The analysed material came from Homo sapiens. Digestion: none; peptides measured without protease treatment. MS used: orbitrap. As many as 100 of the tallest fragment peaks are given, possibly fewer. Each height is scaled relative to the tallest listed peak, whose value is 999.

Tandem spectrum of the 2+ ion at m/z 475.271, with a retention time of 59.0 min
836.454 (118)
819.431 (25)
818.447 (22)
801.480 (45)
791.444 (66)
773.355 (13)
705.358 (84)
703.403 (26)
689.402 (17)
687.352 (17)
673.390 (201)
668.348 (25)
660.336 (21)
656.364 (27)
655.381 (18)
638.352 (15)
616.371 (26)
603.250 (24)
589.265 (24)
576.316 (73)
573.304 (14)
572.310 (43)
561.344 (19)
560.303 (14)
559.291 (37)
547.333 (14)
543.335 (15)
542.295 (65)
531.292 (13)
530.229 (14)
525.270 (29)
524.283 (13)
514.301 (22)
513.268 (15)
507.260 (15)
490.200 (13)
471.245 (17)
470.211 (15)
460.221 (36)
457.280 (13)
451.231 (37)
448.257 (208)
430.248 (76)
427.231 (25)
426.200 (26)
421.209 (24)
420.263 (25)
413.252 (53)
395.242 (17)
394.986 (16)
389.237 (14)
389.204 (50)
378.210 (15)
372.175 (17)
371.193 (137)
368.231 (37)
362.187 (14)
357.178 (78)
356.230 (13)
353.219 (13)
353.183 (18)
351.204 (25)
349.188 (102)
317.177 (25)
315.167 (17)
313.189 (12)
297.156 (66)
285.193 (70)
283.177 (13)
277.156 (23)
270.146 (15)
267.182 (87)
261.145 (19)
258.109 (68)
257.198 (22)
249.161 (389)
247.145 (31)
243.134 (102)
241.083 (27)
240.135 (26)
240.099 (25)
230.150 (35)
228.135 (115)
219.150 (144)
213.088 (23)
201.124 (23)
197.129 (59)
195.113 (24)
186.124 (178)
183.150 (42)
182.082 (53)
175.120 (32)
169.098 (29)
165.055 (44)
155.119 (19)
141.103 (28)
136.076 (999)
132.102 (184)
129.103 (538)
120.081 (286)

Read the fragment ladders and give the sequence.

The precursor has m/z 475.271 and charge 2+, which gives a neutral mass of 948.527 Da.

Reading from the C-terminal end, the y series starts at water plus a proton (19.018):
y1 132.102: +113.084 = L/I
y2 261.145: +129.043 = E
y3 389.204: +128.059 = Q
y5 616.371: +227.167 = possibly K + V
y6 673.390: +57.019 = G
y7 836.454: +163.064 = Y
MH+ minus the last y ion: 113.08 = L/I

Here is the b series, read from the N-terminus and starting from a proton (1.007):
b2 277.156: +276.149 = possibly L/I + Y
b 561.344: +284.188 = possibly K + R
b 689.402: +128.058 = Q
b 818.447: +129.045 = E
Last b ion to MH+ minus water: 113.08 = L/I

Reading, N- to C-terminus: LYG<227.167>QEL (unresolved stretches are given as masses). I and L are not distinguished.

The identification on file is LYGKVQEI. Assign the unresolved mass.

227.167 = KV (calculated 227.163)
The whole peptide comes to 948.528 Da, against 948.527 measured.

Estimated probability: 0.99
Labelled peaks: 136.08 [Imm-Y], 249.16 [a2], 448.26 [internal YGKV], 673.39 [y6], 132.10 [y1], 371.19 [y3-H2O], 836.45 [y7], 243.13 [y2-H2O], 349.19 [internal YGK], 357.18 [internal VQE], 285.19 [internal GKV], 413.25 [internal GKVQ], 389.20 [y3], 656.36 [y6-NH3], 616.37 [y5], 819.43 [y7-NH3], 277.16 [b2], 818.45 [b7], 261.15 [y2], 561.34 [b5], 655.38 [y6-H2O], 372.18 [y3-NH3], 471.25 [y4-NH3], 689.40 [b6], 543.34 [b5-H2O], 356.23 [internal KVQ]